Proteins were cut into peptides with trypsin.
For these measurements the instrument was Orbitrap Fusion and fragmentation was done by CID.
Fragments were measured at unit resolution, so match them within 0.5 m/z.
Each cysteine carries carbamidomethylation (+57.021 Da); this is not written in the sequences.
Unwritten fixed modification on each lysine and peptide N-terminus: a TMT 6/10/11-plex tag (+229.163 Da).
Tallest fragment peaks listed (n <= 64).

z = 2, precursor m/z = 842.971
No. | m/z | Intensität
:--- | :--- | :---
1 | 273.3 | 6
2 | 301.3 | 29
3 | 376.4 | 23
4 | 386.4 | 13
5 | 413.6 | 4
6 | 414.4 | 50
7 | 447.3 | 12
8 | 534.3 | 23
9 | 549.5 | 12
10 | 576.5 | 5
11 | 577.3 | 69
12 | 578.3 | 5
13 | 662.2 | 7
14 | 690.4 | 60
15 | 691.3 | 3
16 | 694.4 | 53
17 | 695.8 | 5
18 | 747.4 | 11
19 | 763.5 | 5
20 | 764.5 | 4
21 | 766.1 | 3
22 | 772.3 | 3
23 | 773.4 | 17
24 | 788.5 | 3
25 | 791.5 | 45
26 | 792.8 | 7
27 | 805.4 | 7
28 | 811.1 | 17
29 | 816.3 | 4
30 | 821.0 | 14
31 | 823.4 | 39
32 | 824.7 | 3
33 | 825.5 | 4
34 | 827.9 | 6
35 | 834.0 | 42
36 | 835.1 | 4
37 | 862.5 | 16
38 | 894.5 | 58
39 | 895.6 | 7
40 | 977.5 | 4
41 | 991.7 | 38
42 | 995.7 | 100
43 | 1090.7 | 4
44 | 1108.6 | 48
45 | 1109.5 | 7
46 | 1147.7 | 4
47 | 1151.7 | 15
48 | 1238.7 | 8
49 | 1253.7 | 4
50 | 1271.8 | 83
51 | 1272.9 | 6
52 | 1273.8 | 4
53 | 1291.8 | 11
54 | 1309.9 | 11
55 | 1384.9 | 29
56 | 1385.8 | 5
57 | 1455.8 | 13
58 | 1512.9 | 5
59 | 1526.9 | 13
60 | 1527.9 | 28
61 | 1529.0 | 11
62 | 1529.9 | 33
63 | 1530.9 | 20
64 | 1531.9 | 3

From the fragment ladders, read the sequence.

Neutral precursor mass: 1683.927 Da, from m/z 842.971 at charge 2+.

The y series goes from the C-terminus, and its starting value is water plus a proton (19.018):
y1 376.4: +357.4 = K(+229.16)
y2 447.3: +70.9 = A
y3 534.3: +87.0 = S
y4 694.4: +160.1 = C(+57.02)
y5 823.4: +129.0 = E
y6 894.5: +71.1 = A
y7 995.7: +101.2 = T
y8 1108.6: +112.9 = L/I
y9 1271.8: +163.2 = Y
y10 1384.9: +113.1 = L/I
Going from the last y ion to the whole peptide (MH+): 300.0 = A with the terminal +229.16

For the b series, read from the N-terminus and start from a proton (1.007):
b1 301.3: +300.3 = A with the terminal +229.16
b2 414.4: +113.1 = L/I
b3 577.3: +162.9 = Y
b4 690.4: +113.1 = L/I
b5 791.5: +101.1 = T
b6 862.5: +71.0 = A
b7 991.7: +129.2 = E
b8 1151.7: +160.0 = C(+57.02)
b9 1238.7: +87.0 = S
b10 1309.9: +71.2 = A
From the last b ion to the whole peptide (MH+, less water): 357.0 = K(+229.16)

The assignment is AIYLTAECSAK, and calculation gives its mass as 1683.927 Da. The mass differences alone cannot distinguish L from I.

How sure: almost certain, 99%
Fragment annotation: a1 at 273.3 | b1 at 301.3 | y1 at 376.4 | a2 at 386.4 | b2 at 414.4 | y2 at 447.3 | y3 at 534.3 | a3 at 549.5 | b3 at 577.3 | b3 M+1 at 578.3 | b4 at 690.4 | b4 M+1 at 691.3 | y4 at 694.4 | a5 at 763.5 | b5-18 at 773.4 | b5 at 791.5 | y5-18 at 805.4 | y5 at 823.4 | parent-18^2 at 834.0 | b6 at 862.5 | y6 at 894.5 | y6 M+1 at 895.6 | y7-18 at 977.5 | b7 at 991.7 | y7 at 995.7 | y8-18 at 1090.7 | y8 at 1108.6 | y8 M+1 at 1109.5 | b8 at 1151.7 | b9 at 1238.7 | y9-18 at 1253.7 | y9 at 1271.8 | y9 M+1 at 1272.9 | b10-18 at 1291.8 | b10 at 1309.9 | y10 at 1384.9 | y10 M+1 at 1385.8